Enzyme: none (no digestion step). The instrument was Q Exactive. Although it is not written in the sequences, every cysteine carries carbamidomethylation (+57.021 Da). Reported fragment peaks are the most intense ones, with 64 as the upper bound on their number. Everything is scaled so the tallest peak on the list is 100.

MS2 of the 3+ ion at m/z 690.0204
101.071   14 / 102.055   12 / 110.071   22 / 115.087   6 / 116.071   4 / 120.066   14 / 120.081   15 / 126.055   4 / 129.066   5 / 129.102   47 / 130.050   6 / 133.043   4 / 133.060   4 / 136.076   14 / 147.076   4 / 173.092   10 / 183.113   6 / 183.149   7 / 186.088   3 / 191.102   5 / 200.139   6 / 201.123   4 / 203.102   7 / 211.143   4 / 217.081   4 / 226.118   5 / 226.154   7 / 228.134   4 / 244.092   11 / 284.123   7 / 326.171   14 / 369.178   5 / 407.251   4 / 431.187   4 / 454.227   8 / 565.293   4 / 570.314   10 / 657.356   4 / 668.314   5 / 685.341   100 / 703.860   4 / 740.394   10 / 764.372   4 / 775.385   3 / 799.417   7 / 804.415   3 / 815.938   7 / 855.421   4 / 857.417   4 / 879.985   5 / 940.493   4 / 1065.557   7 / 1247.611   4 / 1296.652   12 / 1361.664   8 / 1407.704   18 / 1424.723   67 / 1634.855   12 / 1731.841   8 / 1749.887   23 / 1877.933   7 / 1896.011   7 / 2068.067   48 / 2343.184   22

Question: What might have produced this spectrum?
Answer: RHLYDPKLGTDQPLDQAT 99%

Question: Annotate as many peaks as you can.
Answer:
immonium Q: 101.071
y1-18: 102.055
immonium H: 110.071
y1: 120.066
immonium Y: 136.076
y2-18: 173.092
internal PL-28: 183.149
y2: 191.102
internal PL: 211.143
internal TD: 217.081
internal QP: 226.118
internal PK: 226.154
internal DQ: 244.092
internal PLD: 326.171
b3: 407.251
internal DQPL: 454.227
b4: 570.314
b5-17: 668.314
b5: 685.341
b12-18(2+): 703.860
b6-18: 764.372
b11: 1296.652
b12-17: 1407.704
b12: 1424.723
b14: 1634.855
b15: 1749.887
b16: 1877.933

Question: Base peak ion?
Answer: The peak at m/z 685.341 belongs to b5, i.e. the first 5 residues (RHLYD), charge 1+.

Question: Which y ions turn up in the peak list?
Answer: y1 and y2.